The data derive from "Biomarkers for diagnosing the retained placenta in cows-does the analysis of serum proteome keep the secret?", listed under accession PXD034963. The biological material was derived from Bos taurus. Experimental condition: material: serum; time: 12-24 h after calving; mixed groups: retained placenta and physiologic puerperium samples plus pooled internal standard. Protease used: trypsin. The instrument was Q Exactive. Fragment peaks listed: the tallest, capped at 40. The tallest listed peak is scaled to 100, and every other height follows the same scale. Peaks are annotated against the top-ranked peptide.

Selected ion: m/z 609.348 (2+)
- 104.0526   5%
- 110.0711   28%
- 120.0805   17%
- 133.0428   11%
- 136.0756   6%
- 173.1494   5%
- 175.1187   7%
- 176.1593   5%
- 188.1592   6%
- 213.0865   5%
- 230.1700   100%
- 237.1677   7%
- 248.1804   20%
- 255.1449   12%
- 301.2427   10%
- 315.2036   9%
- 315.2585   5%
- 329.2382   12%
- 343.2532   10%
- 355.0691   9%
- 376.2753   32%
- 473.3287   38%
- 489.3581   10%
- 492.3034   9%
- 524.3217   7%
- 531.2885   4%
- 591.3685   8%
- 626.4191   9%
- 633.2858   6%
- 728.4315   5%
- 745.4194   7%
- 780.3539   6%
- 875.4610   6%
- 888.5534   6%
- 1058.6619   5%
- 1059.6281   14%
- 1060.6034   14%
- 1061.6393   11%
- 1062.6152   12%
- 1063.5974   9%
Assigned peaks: intact tag = 230.17, y_2-NH3 = 255.14, b_1 = 343.25, y_1 = 175.12, immonium M = 104.05, a_1 = 315.26
Leading candidate: [TMT6plex]-LVTMNSAPR
P(correct): 90%
Other possibilities: none
Modified residues: a TMT 6/10/11-plex tag on the N-terminus
Theoretical neutral mass: 1216.6801 Da
Cleavages seen: 2 of 8
Measured neutral mass: 1216.681 Da